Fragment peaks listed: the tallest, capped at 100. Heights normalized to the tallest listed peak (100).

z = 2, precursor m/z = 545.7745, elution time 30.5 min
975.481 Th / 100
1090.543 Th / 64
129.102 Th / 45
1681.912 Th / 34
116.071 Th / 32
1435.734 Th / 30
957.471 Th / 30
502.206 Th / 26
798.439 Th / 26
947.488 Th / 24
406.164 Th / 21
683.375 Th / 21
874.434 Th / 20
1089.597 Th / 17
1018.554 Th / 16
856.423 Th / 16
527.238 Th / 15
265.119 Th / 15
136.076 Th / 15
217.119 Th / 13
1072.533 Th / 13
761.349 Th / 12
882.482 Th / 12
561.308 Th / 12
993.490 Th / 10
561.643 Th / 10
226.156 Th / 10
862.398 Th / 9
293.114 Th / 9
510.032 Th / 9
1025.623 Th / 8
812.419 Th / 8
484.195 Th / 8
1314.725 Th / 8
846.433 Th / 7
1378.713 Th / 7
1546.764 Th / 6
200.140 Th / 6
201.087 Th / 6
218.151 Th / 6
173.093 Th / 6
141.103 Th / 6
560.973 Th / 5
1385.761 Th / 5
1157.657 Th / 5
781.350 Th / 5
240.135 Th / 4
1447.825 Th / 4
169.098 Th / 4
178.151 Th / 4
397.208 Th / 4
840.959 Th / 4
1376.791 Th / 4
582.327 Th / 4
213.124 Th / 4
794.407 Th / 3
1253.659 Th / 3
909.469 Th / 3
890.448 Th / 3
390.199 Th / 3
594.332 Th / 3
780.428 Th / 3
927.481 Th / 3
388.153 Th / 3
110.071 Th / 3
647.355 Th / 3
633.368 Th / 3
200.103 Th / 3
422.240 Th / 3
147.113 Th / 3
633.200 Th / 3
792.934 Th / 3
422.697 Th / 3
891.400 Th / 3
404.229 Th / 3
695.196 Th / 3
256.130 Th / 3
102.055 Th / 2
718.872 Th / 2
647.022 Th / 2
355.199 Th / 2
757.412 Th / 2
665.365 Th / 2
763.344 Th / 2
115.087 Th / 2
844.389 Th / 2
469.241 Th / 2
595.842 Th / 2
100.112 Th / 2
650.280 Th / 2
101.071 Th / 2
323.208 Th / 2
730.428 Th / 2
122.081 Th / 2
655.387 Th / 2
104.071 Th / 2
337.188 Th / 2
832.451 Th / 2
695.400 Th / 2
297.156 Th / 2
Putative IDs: {"KEPNLTYEP": 0.99}
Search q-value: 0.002
Protein: Tight junction protein 1 (TJP1, Q07157)
Location: 1033-1041
Neutral mass: 1089.534 Da
Order taken from the database: K1-P3
Fragment annotation: 116.071 = y(1), 355.199 = b(3), 469.241 = b(4), 582.327 = b(5), 683.375 = b(6), 846.433 = b(7), 975.481 = b(8), 240.135 = b(2)-H2O, 337.188 = b(3)-H2O, 665.365 = b(6)-H2O, 957.471 = b(8)-H2O, 947.488 = a(8), 1090.543 = precursor, 102.055 = immonium E, 136.076 = immonium Y

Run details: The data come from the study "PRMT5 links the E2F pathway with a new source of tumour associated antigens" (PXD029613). The analysed material came from Homo sapiens. The sample: strain: HCT116; material: colon cancer cells. Proteolytic digestion was not part of the sample preparation. The instrument used was Orbitrap Fusion Lumos.